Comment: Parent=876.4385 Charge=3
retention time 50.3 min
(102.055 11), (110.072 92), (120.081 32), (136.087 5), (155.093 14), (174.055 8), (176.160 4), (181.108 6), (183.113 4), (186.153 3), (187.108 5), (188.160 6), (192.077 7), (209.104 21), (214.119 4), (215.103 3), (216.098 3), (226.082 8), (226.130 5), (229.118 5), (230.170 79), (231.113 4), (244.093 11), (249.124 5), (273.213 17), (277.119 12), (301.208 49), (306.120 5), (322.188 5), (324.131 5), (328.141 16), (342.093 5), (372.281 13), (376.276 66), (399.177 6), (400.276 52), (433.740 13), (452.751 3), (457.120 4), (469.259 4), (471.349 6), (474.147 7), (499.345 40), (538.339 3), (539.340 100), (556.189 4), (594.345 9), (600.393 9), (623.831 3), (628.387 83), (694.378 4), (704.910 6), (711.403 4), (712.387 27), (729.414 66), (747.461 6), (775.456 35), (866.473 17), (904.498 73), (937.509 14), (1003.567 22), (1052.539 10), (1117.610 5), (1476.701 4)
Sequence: [TMT6plex]-AVVEFEVNEDDVDAHW[Trp->Kynurenin]YK[TMT6plex]
Estimated confidence: good, 90%
Calculated monoisotopic mass: 2626.2957 Da | Mass error: -0.8 ppm | Matched intensity: 91% | Cleavages seen: 15 of 17 | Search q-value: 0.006 | Protein: Titin (Ttn, A2ASS6) | Taxon: Mus musculus | Precursor neutral mass: 2626.294 Da
Peak identities: 376.276: y1 +K[TMT6plex], 539.340: y2 +Y, 729.414: y3 +W[Trp->Kynurenin], 866.473: y4 +H, 433.740: y4^2, 937.509: y5 +A, 469.259: y5^2, 1052.539: y6 +D, 301.208: b1 +[TMT6plex]-A, 400.276: b2 +V, 499.345: b3 +V, 628.387: b4 +E, 775.456: b5 +F, 904.498: b6 +E, 1003.567: b7 +V, 1117.610: b8 +N, 1476.701: b11 +EDD, 711.403: y3-18, 712.387: y3-17, 273.213: a1, 372.281: a2, 471.349: a3, 600.393: a4, 747.461: a5, 181.108: AH-28 internal, 187.108: DV-28 internal, 209.104: AH internal, 214.119: VN internal, 215.103: DV internal, 216.098: NE-28 internal, 226.082: NE-18 internal, 229.118: VE internal, 244.093: NE internal, 249.124: EF-28 internal, 277.119: EF internal, 324.131: DAH internal, 328.141: HW[Trp->Kynurenin] internal, 399.177: AHW[Trp->Kynurenin] internal, 474.147: NEDD internal, 102.055: imm(E), 110.072: imm(H), 120.081: imm(F), 230.170: intact tag

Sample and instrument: Source species: Mus musculus. Recorded for this sample: strain: C57BL/6 background; material: tibialis anterior muscle; health: mixed: healthy and Duchenne muscular dystrophy models; multiplexed genotypes: wild type, mdx, mdx52 (3 mice each); fraction: IEF fraction 21. Digestion was done with trypsin. How were the spectra acquired? On Q Exactive, using HCD.